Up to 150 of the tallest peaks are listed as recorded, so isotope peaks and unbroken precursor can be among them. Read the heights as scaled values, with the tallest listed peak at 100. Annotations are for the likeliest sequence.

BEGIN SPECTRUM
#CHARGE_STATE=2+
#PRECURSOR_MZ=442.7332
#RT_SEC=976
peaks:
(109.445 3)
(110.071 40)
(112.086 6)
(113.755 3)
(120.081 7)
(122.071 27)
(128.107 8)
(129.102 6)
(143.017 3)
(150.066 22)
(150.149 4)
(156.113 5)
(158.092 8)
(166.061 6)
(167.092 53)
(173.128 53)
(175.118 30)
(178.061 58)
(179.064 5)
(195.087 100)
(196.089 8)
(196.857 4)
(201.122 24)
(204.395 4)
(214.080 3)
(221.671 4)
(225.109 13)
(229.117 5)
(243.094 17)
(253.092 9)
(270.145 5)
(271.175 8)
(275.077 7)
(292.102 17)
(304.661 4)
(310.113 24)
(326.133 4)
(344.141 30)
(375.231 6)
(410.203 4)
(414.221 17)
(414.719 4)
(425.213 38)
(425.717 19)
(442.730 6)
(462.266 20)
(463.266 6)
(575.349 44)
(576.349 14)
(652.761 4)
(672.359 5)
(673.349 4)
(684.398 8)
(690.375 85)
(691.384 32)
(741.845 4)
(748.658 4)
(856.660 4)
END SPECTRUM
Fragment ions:
| m/z | ion |
|---|---|
| 175.118 | y1 |
| 375.231 | y3 |
| 462.266 | y4 |
| 575.349 | y5 |
| 690.375 | y6 |
| 414.221 | y7++ |
| 195.087 | b2 |
| 310.113 | b3 |
| 158.092 | y1-NH3 |
| 271.175 | y2-NH3 |
| 672.359 | y6-H2O |
| 673.349 | y6-NH3 |
| 292.102 | b3-H2O |
| 167.092 | a2 |
| 442.730 | parent++ |
| 173.128 | internal LS-CO |
| 201.122 | internal LS |
| 229.117 | internal DL |
| 253.092 | internal HD |
| 110.071 | H immonium |
| 112.086 | R-NH3 immonium |
| 196.089 | b2 M+1 |
| 414.719 | y7++ M+1 |
| 463.266 | y4 M+1 |
| 576.349 | y5 M+1 |
| 691.384 | y6 M+1 |
Possible sequences:
#1 GHDLSSLR (99%)
Formula: C36H61N13O13
Monoisotopic mass: 883.4512 Da
Mass error: +0.8 ppm
Intensity explained: 65%
Bonds covered: 6 of 7
Protein: Acetyl-coenzyme A synthetase (DASC09_062050, A0AAV5QWG8)
Location: 386-393
Observed mass: 883.452 Da
Specificity: one end was not made by the enzyme
Order taken from the database: S6-L7

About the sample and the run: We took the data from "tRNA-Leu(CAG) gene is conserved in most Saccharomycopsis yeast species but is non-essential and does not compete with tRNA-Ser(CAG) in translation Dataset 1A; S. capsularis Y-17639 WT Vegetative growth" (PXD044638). The biological material was derived from Saccharomycopsis capsularis. Recorded for this sample: strain: NRRL Y-17639; genotype: wild type; material: cells; medium: YPD agar; time: vegetative growth, 3 days. Proteins were proteolysed with trypsin. Instrument: Q Exactive, HCD.